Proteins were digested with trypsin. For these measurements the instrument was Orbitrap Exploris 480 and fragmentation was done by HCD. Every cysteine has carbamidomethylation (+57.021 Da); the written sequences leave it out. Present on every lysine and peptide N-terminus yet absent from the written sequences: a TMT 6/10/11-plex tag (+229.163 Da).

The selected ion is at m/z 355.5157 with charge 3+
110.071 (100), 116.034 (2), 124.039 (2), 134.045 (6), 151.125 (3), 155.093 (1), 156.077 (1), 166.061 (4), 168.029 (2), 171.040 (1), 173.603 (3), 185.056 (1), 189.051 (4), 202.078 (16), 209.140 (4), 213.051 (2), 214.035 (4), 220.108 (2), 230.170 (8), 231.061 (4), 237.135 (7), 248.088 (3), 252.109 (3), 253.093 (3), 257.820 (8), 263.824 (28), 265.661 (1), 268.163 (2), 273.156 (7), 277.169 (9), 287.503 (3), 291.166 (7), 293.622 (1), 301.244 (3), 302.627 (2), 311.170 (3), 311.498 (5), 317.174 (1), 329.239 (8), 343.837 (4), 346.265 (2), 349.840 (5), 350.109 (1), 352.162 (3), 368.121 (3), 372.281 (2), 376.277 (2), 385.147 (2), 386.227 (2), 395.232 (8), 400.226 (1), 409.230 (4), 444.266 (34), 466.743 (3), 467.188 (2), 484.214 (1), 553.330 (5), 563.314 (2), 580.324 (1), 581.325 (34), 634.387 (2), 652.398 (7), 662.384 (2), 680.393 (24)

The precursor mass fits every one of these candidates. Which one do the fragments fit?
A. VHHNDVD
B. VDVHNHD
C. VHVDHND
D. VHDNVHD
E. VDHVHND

Option E. The counts of b and y ions that match are 2 for A, 5 for B, 6 for C, 5 for D and 10 for E.

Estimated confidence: 99%
Peak labels: 110.071 = immonium H; 116.034 = y1-H2O; 134.045 = y1; 209.140 = int(HV-CO); 230.170 = intact tag; 231.061 = y2-NH3; 237.135 = int(HV); 248.088 = y2; 252.109 = int(HN); 253.093 = int(DH); 291.166 = b3^2; 301.244 = a1; 302.627 = y5-NH3^2; 329.239 = b1; 349.840 = precursor-NH3^3; 352.162 = int(DHV); 368.121 = y3-NH3; 385.147 = y3; 400.226 = b5-H2O^2; 409.230 = b5^2; 444.266 = b2; 467.188 = y4-NH3; 484.214 = y4; 553.330 = a3; 563.314 = b3-H2O; 581.325 = b3; 652.398 = a4; 662.384 = b4-H2O; 680.393 = b4